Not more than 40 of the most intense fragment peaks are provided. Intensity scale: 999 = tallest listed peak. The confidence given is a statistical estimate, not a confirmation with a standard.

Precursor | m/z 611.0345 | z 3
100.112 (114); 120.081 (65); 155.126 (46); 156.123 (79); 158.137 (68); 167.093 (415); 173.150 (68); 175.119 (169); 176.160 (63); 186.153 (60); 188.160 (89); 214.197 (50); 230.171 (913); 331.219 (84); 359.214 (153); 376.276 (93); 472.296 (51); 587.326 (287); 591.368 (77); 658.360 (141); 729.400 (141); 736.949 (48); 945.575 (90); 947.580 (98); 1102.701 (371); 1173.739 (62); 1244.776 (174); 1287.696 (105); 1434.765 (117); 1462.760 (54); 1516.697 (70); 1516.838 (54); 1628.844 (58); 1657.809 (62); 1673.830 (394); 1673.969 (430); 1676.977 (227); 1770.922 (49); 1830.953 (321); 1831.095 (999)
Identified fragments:
y1 376.276
y3 591.368
y6 1102.701
y7 1173.739
y8 1244.776
y10(2+) 736.949
b1 359.214
b2 472.296
b3 587.326
b4 658.360
b5 729.400
a1 331.219
p 1831.095
whole tag 230.171
Peptide: [TMT6plex]-ELDAAPGK[TMT6plex]SQK[TMT6plex] - secure
PTMs: a TMT 6/10/11-plex tag on the N-terminus, a TMT 6/10/11-plex tag on K8 and a TMT 6/10/11-plex tag on K11; Chemical formula: C72[13C]12H142N17[15N]3O24; Precursor error: -0.2 ppm; Matched intensity: 51%; Bonds covered: 7 of 10; Taxon: Homo sapiens; Order not shown by the fragments: P6-K8, S9-Q10

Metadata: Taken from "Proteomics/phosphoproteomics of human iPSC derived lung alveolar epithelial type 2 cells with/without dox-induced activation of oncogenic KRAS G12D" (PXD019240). Sample: Homo sapiens. Proteins were digested with trypsin. Data acquired on Q Exactive HF-X. Charge deconvolution was applied to those fragments whose charge was readable.